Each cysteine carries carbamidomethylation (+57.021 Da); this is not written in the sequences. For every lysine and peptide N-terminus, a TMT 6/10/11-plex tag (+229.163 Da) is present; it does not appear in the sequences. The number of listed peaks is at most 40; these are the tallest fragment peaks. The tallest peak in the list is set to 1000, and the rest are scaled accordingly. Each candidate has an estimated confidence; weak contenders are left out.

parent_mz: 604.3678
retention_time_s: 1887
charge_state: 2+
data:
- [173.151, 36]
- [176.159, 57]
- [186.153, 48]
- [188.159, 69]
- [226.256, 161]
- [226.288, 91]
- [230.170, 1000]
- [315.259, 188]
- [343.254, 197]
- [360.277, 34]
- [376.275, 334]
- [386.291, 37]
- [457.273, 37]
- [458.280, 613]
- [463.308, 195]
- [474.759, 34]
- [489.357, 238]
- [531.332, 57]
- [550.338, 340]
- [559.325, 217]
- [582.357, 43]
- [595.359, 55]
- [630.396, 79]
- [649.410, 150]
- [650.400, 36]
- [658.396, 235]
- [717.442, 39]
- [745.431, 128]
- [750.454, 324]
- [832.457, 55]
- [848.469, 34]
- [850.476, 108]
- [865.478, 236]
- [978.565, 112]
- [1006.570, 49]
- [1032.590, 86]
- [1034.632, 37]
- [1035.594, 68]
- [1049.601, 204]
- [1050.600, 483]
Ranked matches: {"LDTVSSK": "near certain"}
Mods: only the fixed ones | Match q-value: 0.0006 | Precursor neutral mass: 1206.721 Da | Residues whose order the peaks leave open: none
Interpreted peaks: 376.28 y(1), 463.31 y(2), 550.34 y(3), 649.41 y(4), 750.45 y(5), 865.48 y(6), 343.25 b(1), 458.28 b(2), 559.33 b(3), 658.40 b(4), 745.43 b(5), 832.46 b(6), 315.26 a(1), 531.33 a(3), 630.40 a(4), 595.36 parent-H2O²⁺, 230.17 intact tag

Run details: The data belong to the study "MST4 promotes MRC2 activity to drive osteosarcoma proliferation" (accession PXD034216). This one is from Homo sapiens. Recorded for this sample: strain: SaOS-2; material: osteosarcoma cells; tmt mix: MST4 overexpression and empty vector control, three replicates each. The protease used was trypsin. The instrument in this experiment was Orbitrap Fusion; ions were fragmented by HCD.